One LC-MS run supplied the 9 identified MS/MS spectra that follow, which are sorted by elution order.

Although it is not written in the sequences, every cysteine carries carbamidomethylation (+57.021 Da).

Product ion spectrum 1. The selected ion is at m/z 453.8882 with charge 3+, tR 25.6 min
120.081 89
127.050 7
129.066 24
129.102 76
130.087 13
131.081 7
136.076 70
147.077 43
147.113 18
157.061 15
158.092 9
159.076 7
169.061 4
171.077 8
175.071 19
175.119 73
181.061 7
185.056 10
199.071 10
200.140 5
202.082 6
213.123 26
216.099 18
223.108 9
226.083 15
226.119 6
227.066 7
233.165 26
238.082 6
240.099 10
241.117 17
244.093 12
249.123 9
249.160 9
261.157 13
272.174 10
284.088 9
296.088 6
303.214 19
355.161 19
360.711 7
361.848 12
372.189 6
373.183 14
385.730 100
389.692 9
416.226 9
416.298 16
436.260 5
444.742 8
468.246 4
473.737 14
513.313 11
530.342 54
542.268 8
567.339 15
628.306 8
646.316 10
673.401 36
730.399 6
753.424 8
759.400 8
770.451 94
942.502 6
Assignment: SSNEGDPE(+14.02)NIKR (confidence 0.90)
Protein's organism: Treponema denticola
Residues whose order the peaks leave open: N3-E4, G5-D6
Peak labels: 147.077 (a2), 157.061 (b2-H2O), 158.092 (y1-NH3), 175.071 (b2), 175.119 (y1), 200.140 (y3-NH3++), 202.082 (int(SN)), 213.123 (int(PE(+14.02)-CO)), 216.099 (int(NE-CO)), 223.108 (int(PE(+14.02)-H2O)), 226.083 (int(NE-H2O)), 241.117 (int(PE(+14.02))), 244.093 (int(NE)), 303.214 (y2), 355.161 (int(PE(+14.02)N)), 385.730 (y6++), 416.298 (y3), 468.246 (int(PE(+14.02)NI)), 513.313 (y4-NH3), 530.342 (y4), 628.306 (y11-NH3++), 673.401 (y5), 753.424 (y6-NH3), 770.451 (y6), 942.502 (y8)

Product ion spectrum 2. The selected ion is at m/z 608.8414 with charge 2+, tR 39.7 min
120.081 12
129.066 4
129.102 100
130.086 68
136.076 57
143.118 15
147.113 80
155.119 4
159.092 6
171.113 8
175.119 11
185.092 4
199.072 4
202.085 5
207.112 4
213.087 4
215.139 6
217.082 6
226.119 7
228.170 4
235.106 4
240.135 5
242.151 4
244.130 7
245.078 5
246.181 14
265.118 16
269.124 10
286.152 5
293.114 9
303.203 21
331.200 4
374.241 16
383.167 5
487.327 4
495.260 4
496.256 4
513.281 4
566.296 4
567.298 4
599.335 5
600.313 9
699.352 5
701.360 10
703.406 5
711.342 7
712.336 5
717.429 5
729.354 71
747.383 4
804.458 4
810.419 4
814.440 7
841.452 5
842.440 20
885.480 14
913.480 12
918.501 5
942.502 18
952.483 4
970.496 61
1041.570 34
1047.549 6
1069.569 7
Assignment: ERNLSEIAGVK picked at isotope +1 (confidence 0.99)
Protein's organism: Treponema denticola
Residues whose order the peaks leave open: E1-R2, N3-L4
Peak labels: 129.066 (int(AG)), 129.102 (y1-H2O), 130.086 (y1-NH3), 147.113 (y1), 199.072 (int(SE-H2O)), 217.082 (int(SE)), 228.170 (y2-H2O), 242.151 (int(IAG)), 246.181 (y2), 269.124 (b2-NH3), 286.152 (b2), 303.203 (y3), 374.241 (y4), 383.167 (b3-NH3), 487.327 (y5), 496.256 (b4-NH3), 513.281 (b4), 599.335 (prec-H2O++), 600.313 (b5), 701.360 (a6), 703.406 (y7), 711.342 (b6-H2O), 712.336 (b6-NH3), 729.354 (b6), 814.440 (a7), 842.440 (b7), 885.480 (a8), 913.480 (b8), 942.502 (a9), 952.483 (b9-H2O), 970.496 (b9), 1041.570 (a10), 1069.569 (b10)

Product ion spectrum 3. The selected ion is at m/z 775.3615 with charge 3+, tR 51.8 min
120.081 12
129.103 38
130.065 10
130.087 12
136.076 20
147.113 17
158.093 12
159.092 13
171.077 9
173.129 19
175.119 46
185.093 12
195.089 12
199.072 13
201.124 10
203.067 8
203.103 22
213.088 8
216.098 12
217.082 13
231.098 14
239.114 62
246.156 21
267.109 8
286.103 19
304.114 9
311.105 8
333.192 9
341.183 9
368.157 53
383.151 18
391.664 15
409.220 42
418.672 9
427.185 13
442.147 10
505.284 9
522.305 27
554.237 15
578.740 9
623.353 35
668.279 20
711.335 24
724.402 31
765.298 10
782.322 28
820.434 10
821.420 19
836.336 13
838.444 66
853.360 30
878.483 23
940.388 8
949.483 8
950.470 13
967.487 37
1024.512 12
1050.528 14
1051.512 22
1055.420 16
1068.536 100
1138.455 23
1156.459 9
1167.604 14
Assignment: THEWNNASDTVTENTTLYAR picked at isotope +1 (confidence 0.99)
Protein's organism: Treponema denticola
Residues whose order the peaks leave open: T1-H2
Peak labels: 136.076 (Y immonium), 158.093 (y1-NH3), 159.092 (W immonium), 173.129 (int(TV-CO)), 175.119 (y1), 185.093 (int(TT-H2O)), 199.072 (int(DT-H2O)), 201.124 (int(TV)), 203.067 (int(SD)), 203.103 (int(TT)), 213.088 (int(TE-H2O)), 216.098 (int(NT)), 217.082 (int(DT)), 231.098 (int(TE)), 239.114 (b2), 246.156 (y2), 267.109 (int(HE)), 286.103 (int(SDT-H2O)), 304.114 (int(SDT)), 368.157 (b3), 383.151 (b6-NH3++), 391.664 (b6++), 409.220 (y3), 418.672 (b7-NH3++), 427.185 (b7++), 505.284 (y4-NH3), 522.305 (y4), 554.237 (b4), 578.740 (b10++), 623.353 (y5), 668.279 (b5), 724.402 (y6), 765.298 (b6-NH3), 782.322 (b6), 820.434 (y7-H2O), 821.420 (y7-NH3), 836.336 (b7-NH3), 838.444 (y7), 853.360 (b7), 940.388 (b8), 949.483 (y8-H2O), 967.487 (y8), 1050.528 (y9-H2O), 1051.512 (y9-NH3), 1055.420 (b9), 1068.536 (y9), 1138.455 (b10-H2O), 1156.459 (b10), 1167.604 (y10)

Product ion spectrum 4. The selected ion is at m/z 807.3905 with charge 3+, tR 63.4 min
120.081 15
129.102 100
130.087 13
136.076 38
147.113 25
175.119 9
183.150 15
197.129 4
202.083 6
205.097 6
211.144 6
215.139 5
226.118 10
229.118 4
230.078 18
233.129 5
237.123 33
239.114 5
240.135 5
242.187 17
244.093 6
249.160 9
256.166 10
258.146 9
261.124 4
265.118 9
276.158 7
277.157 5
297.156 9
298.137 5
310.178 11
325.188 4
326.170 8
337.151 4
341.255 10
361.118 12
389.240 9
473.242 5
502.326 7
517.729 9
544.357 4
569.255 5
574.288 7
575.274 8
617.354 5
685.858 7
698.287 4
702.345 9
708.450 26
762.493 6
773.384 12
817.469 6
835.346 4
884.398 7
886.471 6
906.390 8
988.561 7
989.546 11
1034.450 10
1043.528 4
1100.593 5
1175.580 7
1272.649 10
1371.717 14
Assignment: NDMVHTHAQPLDQDSLDILEK picked at isotope +1 (confidence 0.99)
Protein's organism: Treponema denticola
Residues whose order the peaks leave open: N1-D2, V4-T6, P10-L11, D12-D14, S15-L16
Peak labels: 129.102 (y1-H2O), 130.087 (y1-NH3), 147.113 (y1), 202.083 (a2), 230.078 (b2), 258.146 (y2-H2O), 276.158 (y2), 297.156 (int(AQP)), 326.170 (int(PLD)), 361.118 (b3), 389.240 (y3), 502.326 (y4), 517.729 (b9++), 569.255 (int(PLDQD)), 617.354 (y5), 698.287 (b6), 817.469 (y7), 835.346 (b7), 906.390 (b8), 1034.450 (b9), 1043.528 (y9-NH3), 1175.580 (y10)

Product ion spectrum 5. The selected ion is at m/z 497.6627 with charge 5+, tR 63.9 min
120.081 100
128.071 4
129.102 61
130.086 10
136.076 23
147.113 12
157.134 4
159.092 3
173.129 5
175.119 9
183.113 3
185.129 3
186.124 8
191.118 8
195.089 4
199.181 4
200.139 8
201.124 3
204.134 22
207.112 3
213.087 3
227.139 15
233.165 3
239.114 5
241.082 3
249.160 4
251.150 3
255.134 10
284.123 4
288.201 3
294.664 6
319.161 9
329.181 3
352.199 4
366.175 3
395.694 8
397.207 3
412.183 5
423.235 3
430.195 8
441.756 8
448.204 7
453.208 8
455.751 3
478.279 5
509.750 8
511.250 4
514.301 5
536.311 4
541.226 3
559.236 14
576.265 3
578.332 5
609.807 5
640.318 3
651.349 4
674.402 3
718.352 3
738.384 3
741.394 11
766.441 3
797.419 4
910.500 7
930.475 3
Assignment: AKEGKPDAIIALTHIDSFQEDGK picked at isotope +1 (confidence 0.90)
Protein's organism: Treponema denticola
Residues whose order the peaks leave open: A1-K2, G4-K5, P6-A8, I10-F18
Peak labels: 120.081 (F immonium), 129.102 (y1-H2O), 130.086 (y1-NH3), 147.113 (y1), 157.134 (int(AI-CO)), 183.113 (b2-NH3), 185.129 (int(AI)), 186.124 (y2-H2O), 200.139 (b2), 204.134 (y2), 213.087 (int(PD)), 239.114 (int(TH)), 251.150 (int(HI)), 284.123 (int(PDA)), 319.161 (y3), 329.181 (b3), 352.199 (int(LTH)), 366.175 (int(HID)), 397.207 (int(PDAI)), 423.235 (int(ALTH)), 430.195 (y4-H2O), 448.204 (y4), 453.208 (int(HIDS)), 455.751 (b9++), 514.301 (b5), 559.236 (y5-NH3), 576.265 (y5), 797.419 (b8), 910.500 (b9)

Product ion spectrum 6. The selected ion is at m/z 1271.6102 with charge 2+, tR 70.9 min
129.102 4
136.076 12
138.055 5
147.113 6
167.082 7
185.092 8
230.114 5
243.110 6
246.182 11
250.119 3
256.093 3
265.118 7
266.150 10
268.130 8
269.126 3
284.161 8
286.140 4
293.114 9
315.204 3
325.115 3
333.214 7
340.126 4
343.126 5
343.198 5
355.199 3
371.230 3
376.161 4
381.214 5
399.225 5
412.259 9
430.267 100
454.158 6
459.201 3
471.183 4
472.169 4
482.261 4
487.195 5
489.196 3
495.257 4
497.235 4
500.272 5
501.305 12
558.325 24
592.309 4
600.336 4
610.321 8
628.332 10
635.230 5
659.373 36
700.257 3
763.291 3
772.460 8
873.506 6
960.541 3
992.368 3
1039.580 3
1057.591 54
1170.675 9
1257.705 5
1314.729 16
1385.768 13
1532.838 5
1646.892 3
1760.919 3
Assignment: YESDGTQNNFAGSLPSTITGAPSVK picked at isotope +1 (confidence 0.99)
Protein's organism: Treponema denticola
Residues whose order the peaks leave open: Y1-E2, S3-Q7
Peak labels: 129.102 (y1-H2O), 136.076 (Y immonium), 147.113 (y1), 167.082 (int(PS-H2O)), 185.092 (int(PS)), 230.114 (int(TQ)), 243.110 (int(QN)), 246.182 (y2), 265.118 (a2), 266.150 (int(PSV-H2O)), 268.130 (int(PST-H2O)), 284.161 (int(PSV)), 286.140 (int(PST)), 293.114 (b2), 315.204 (y3-H2O), 333.214 (y3), 343.198 (int(ITGA)), 355.199 (int(GSLP)), 376.161 (int(NNF)), 399.225 (int(LPST)), 412.259 (y4-H2O), 430.267 (y4), 500.272 (int(PSTIT)), 501.305 (y5), 558.325 (y6), 635.230 (b6-H2O), 659.373 (y7), 763.291 (b7-H2O), 772.460 (y8), 873.506 (y9), 960.541 (y10), 992.368 (b9-NH3), 1039.580 (y11-H2O), 1057.591 (y11), 1170.675 (y12), 1257.705 (y13), 1314.729 (y14), 1385.768 (y15), 1532.838 (y16), 1646.892 (y17), 1760.919 (y18)

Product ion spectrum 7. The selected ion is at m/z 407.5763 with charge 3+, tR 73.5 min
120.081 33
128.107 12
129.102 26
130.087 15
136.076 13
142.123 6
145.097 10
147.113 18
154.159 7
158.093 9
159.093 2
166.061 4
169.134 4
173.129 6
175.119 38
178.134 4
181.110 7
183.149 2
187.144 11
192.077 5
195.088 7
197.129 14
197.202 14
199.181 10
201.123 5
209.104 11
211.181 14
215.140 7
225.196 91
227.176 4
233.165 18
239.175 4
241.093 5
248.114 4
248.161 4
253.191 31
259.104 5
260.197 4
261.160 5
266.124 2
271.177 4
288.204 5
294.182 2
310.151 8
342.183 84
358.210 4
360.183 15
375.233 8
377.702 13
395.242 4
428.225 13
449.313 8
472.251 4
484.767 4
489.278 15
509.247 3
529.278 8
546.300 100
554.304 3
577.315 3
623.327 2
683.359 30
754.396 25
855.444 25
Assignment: (+26.02)-ILITAHGNSLR (confidence 0.85)
Protein's organism: Treponema denticola
Residues whose order the peaks leave open: I1-L2
Peak labels: 158.093 (y1-NH3), 173.129 (int(SL-CO)), 175.119 (y1), 181.110 (int(AH-CO)), 187.144 (int(IT-CO)), 195.088 (int(HG)), 197.129 (int(IT-H2O)), 199.181 (int(LI-CO)), 201.123 (int(SL)), 209.104 (int(AH)), 215.140 (int(IT)), 225.196 (a2), 227.176 (int(LI)), 241.093 (int(GNS-H2O)), 253.191 (b2), 259.104 (int(GNS)), 266.124 (int(AHG)), 271.177 (y2-NH3), 288.204 (y2), 310.151 (int(TAH)), 342.183 (y6++), 358.210 (y3-NH3), 375.233 (y3), 377.702 (y7++), 428.225 (y8++), 449.313 (b4-H2O), 472.251 (y4-NH3), 484.767 (y9++), 489.278 (y4), 529.278 (y5-NH3), 546.300 (y5), 683.359 (y6), 754.396 (y7), 855.444 (y8)

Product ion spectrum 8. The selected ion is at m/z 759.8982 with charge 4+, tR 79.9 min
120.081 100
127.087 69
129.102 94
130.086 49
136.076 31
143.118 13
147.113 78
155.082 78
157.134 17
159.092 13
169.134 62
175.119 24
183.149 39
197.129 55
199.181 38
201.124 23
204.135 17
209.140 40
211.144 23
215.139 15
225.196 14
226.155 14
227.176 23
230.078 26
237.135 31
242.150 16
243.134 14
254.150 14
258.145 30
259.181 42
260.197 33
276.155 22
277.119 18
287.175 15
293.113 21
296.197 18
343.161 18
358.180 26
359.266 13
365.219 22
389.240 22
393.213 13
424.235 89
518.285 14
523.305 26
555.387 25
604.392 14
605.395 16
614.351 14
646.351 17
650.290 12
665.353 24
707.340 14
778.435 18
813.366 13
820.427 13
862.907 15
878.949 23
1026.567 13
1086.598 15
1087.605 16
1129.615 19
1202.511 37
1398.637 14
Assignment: GPVNDLAGILSDDKKTEIENFLFEIEK picked at isotope +2 (confidence 0.85)
Protein's organism: Treponema denticola
Residues whose order the peaks leave open: G1-P2, N4-K14, K15-F21
Peak labels: 120.081 (F immonium), 127.087 (a2), 129.102 (y1-H2O), 130.086 (y1-NH3), 147.113 (y1), 155.082 (b2), 226.155 (a3), 242.150 (int(LAG)), 254.150 (b3), 258.145 (y2-H2O), 276.155 (y2), 343.161 (int(NDL)), 389.240 (y3), 518.285 (y4), 665.353 (y5), 707.340 (b8-NH3), 778.435 (y6), 820.427 (y13++)

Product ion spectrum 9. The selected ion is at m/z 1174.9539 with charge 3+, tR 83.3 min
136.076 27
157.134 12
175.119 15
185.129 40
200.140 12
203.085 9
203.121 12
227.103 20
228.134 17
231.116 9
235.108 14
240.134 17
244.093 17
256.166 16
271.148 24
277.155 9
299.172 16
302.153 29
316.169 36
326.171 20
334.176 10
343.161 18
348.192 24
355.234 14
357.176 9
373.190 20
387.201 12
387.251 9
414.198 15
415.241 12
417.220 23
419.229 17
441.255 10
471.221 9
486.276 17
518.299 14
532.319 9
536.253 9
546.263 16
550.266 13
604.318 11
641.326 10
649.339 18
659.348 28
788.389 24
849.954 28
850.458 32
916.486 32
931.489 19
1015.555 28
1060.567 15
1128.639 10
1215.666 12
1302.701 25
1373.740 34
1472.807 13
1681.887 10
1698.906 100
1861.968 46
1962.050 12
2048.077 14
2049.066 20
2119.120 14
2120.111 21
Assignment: LAMVAYLANLDQVASVYPEVASSIVKEIENQR picked at isotope +2 (confidence 0.95)
Protein's organism: Treponema denticola
Residues whose order the peaks leave open: L1-A2, L7-V13, S15-V16, P18-E19, N30-Q31
Peak labels: 136.076 (Y immonium), 157.134 (a2), 175.119 (y1), 185.129 (b2), 200.140 (int(NL-CO)), 203.085 (int(AM)), 203.121 (int(MV-CO)), 227.103 (int(PE)), 228.134 (int(NL)), 231.116 (int(MV)), 235.108 (int(AY)), 244.093 (int(DQ)), 277.155 (int(YL)), 299.172 (int(LAN)), 302.153 (int(AMV)), 316.169 (b3), 326.171 (int(PEV)), 334.176 (int(VAY)), 343.161 (int(NLD)), 348.192 (int(AYL)), 357.176 (int(LDQ)), 373.190 (int(AMVA)), 414.198 (int(ANLD)), 415.241 (b4), 417.220 (y3), 419.229 (int(AYLA)), 471.221 (int(NLDQ)), 486.276 (b5), 546.263 (y4), 649.339 (b6), 659.348 (y5), 788.389 (y6), 849.954 (y15++), 850.458 (y15++ 13C), 916.486 (y7), 931.489 (y16++), 1015.555 (y8), 1128.639 (y9), 1215.666 (y10), 1302.701 (y11), 1373.740 (y12), 1472.807 (y13), 1681.887 (y15-NH3), 1698.906 (y15), 1861.968 (y16), 2048.077 (y18), 2049.066 (y18 13C), 2119.120 (y19), 2120.111 (y19 13C)

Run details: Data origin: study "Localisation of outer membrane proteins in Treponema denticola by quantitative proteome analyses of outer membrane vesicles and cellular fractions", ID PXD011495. The sample material stems from Treponema denticola ATCC 35405. Experimental condition: strain: ATCC 35405. Protein cleavage by trypsin. Fragmentation by HCD; spectra measured on Q Exactive.